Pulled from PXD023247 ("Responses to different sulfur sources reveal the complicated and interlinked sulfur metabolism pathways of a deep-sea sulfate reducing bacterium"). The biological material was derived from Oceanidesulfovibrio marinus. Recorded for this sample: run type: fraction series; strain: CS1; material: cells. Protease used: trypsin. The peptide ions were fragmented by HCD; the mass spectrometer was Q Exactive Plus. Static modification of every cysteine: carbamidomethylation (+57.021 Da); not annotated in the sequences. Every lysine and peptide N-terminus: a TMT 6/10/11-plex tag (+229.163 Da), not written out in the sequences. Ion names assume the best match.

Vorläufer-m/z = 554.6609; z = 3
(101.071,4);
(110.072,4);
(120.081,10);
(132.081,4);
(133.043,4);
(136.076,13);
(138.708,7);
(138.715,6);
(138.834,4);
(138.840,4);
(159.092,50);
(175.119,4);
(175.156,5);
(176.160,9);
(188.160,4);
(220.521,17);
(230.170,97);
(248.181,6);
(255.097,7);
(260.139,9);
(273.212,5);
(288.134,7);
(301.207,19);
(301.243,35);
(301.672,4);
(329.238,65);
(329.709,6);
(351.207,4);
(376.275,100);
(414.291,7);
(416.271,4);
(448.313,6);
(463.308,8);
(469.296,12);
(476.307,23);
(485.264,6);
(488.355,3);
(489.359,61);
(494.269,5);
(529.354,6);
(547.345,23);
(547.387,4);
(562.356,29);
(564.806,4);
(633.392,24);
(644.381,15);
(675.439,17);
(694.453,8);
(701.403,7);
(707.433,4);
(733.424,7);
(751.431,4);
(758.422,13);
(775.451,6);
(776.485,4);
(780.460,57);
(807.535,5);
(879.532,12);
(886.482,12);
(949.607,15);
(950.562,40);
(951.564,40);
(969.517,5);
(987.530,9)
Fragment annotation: 376.275: y1 +K; 489.359: y2 +L; 675.439: y3 +W; 776.485: y4 +T; 329.238: b1 +V; 416.271: b2 +S; 529.354: b3 +L; 644.381: b4 +D; 701.403: b5 +G; 758.422: b6 +G; 886.482: b7 +Q; 987.530: b8 +T; 329.709: y3-17^2+; 969.517: b8-18; 301.243: a1; 260.139: internal TW-28; 288.134: internal TW; 101.071: immonium Q; 159.092: immonium W; 230.170: tag ion
Peptide call: VSLDGGQTWLK
Match probability: 99%
Modified residues: only the fixed ones; Formula: C70[13C]8H126N16[15N]2O21; Monoisotopic mass: 1660.9554 Da; Error: +3.3 ppm; Source protein: Flagellar hook-associated protein 1 (flgK, A0A6P1ZI35); Residues: 316-326; Neutral mass: 1660.961 Da; Order not shown by the fragments: none